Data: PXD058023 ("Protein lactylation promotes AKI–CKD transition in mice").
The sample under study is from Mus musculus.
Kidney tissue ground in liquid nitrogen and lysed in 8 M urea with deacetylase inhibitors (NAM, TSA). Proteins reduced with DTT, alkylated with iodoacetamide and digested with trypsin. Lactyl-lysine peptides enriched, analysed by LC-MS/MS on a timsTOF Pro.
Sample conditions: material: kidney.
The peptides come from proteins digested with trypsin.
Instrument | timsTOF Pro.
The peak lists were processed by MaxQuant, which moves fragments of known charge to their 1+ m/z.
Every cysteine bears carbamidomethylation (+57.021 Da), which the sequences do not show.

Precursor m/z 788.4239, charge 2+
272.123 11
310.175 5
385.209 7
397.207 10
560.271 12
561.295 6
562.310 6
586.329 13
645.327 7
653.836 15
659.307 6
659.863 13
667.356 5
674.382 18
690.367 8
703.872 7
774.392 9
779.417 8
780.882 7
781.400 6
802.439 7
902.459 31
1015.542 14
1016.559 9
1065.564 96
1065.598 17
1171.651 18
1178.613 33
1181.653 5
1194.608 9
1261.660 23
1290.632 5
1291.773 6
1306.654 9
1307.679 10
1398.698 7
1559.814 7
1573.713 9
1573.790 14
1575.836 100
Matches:
* GIVQYLQK[hydroxyisobutyryl]YSYK: very likely, 90%
Mods: hydroxyisobutyrylation on K8 | Chemical formula: C75H114N16O21 | Precursor error: -0.8 ppm | Explained intensity: 48% | Cleavages seen: 8 of 11 | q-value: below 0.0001 | Precursor neutral mass: 1574.833 Da | Residues the ladder does not order: G1-V3, Y11-K12
Explained peaks:
310.175 → y2
397.207 → y3
560.271 → y4
561.295 → b5
645.327 → y9-NH3 2+
653.836 → y9 2+
674.382 → b6
774.392 → y5
779.417 → precursor-H2O 2+
802.439 → b7
902.459 → y6
1015.542 → y7
1016.559 → b8
1178.613 → y8
1306.654 → y9
1575.836 → precursor